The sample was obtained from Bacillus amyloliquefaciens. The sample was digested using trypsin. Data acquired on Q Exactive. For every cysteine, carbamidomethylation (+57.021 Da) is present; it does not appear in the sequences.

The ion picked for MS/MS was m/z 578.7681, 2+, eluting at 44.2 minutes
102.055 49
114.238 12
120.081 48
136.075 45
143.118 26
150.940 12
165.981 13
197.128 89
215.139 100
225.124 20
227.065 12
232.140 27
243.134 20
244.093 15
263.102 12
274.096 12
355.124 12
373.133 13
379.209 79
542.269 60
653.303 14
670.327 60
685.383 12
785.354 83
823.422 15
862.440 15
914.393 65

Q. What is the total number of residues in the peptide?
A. 9 amino acid residues.

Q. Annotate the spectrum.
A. y2 +GR = 232.14, y3 +F = 379.21, y4 +Y = 542.27, y5 +Q = 670.33, y6 +D = 785.35, y7 +E = 914.39, b2 +EL = 243.13, y5-NH3 = 653.30, b2-H2O = 225.12, a1 = 102.06, a2 = 215.14, DQ internal = 244.09, EDQ-H2O internal = 355.12, EDQ internal = 373.13, Imm-F = 120.08, Imm-Y = 136.08

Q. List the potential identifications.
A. ELEDQYFGR
Reliability: 0.99

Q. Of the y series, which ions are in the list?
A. y2, y3, y4, y5, y6 and y7.

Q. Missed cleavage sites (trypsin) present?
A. Missed sites: 0.

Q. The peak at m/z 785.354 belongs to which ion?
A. m/z 785.354 represents y6, namely the last 6 residues (DQYFGR), charge 1+.